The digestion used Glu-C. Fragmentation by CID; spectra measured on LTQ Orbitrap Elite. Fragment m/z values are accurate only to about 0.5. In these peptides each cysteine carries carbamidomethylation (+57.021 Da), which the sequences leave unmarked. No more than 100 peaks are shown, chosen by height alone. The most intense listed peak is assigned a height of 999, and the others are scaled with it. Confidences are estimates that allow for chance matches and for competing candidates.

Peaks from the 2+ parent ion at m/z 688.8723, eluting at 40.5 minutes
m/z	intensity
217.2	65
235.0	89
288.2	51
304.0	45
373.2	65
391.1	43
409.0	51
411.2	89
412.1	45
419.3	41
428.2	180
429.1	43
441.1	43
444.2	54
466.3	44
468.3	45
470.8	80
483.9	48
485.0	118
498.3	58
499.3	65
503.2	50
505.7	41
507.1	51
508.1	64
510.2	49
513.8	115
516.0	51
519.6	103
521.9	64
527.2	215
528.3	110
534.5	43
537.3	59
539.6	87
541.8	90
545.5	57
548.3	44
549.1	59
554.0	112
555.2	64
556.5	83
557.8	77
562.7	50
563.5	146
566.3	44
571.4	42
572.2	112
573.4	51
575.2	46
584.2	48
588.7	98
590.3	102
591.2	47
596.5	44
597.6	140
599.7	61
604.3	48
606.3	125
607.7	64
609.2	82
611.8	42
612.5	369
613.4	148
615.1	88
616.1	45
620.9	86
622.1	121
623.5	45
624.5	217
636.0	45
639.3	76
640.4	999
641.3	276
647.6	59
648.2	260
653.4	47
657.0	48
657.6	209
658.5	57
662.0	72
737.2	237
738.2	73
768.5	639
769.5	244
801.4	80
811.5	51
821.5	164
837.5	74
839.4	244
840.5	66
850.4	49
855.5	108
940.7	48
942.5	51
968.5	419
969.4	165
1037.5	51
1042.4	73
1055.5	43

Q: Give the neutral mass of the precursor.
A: From (m/z − 1.00728) × 2 we get 1375.730 Da.

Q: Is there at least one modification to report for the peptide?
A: No, there is none to report.

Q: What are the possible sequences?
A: VTARVIKAESSSE
Chance of being right: 99%

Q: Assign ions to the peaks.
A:
640.4 b(6)
768.5 b(7)
968.5 b(9)
641.3 b(6) M+1
839.4 b(8)
769.5 b(7) M+1
737.2 y(7)
527.2 b(5)
428.2 b(4)
969.4 b(9) M+1
821.5 b(8)-H2O
588.7 y(11)++
411.2 b(4)-NH3
235.0 y(2)
609.2 y(6)
738.2 y(7) M+1
840.5 b(8) M+1
499.3 a(5)
1037.5 b(10)-H2O
409.0 y(4)
811.5 a(8)
850.4 y(8)
510.2 b(5)-NH3
304.0 y(3)-H2O
391.1 y(4)-H2O
429.1 b(4) M+1
1055.5 b(10)